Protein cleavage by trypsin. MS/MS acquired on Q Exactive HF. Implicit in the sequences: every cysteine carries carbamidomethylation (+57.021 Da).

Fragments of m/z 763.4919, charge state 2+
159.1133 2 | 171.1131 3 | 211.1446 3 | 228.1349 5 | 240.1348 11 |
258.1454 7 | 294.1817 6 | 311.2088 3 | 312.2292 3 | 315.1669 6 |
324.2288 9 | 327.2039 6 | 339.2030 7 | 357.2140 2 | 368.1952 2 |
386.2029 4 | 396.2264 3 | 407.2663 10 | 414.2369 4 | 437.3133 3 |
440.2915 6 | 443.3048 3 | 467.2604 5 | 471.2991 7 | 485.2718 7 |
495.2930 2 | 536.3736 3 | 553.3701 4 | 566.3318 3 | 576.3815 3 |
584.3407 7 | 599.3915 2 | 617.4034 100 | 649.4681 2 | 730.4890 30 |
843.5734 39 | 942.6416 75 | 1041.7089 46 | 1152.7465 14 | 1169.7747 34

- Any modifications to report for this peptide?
  No, none to report.

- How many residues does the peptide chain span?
  Number of residues: 14.

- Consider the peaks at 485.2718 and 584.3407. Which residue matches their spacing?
  The separation is 99.0689, consistent with valine (V) at residue mass 99.0684.

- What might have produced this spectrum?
  1. VASVQVVIIPILFK	very high

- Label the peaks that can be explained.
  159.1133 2 [?] | 171.1131 3 [b2] | 211.1446 3 [int(IP)] | 228.1349 5 [int(VQ)] | 240.1348 11 [b3-H2O] |
258.1454 7 [b3] | 294.1817 6 [y2] | 311.2088 3 [?] | 312.2292 3 [int(VVI)] | 315.1669 6 [int(SVQ)] |
324.2288 9 [int(IIP)] | 327.2039 6 [int(VQV)] | 339.2030 7 [b4-H2O] | 357.2140 2 [b4] | 368.1952 2 [?] |
386.2029 4 [int(ASVQ)] | 396.2264 3 [?] | 407.2663 10 [y3] | 414.2369 4 [int(SVQV)] | 437.3133 3 [int(IIPI)] |
440.2915 6 [?] | 443.3048 3 [?] | 467.2604 5 [b5-H2O] | 471.2991 7 [int(PILF)] | 485.2718 7 [b5] |
495.2930 2 [?] | 536.3736 3 [?] | 553.3701 4 [?] | 566.3318 3 [b6-H2O] | 576.3815 3 [?] |
584.3407 7 [b6] | 599.3915 2 [?] | 617.4034 100 [y5] | 649.4681 2 [?] | 730.4890 30 [y6] |
843.5734 39 [y7] | 942.6416 75 [y8] | 1041.7089 46 [y9] | 1152.7465 14 [y10-NH3] | 1169.7747 34 [y10]

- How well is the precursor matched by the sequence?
  The expected m/z is 763.4894, making the error +3.2 ppm.

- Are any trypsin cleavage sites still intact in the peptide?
  No.

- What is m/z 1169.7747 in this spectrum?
  Assignment for m/z 1169.7747: y10, i.e. the last 10 residues (QVVIIPILFK), charge 1+.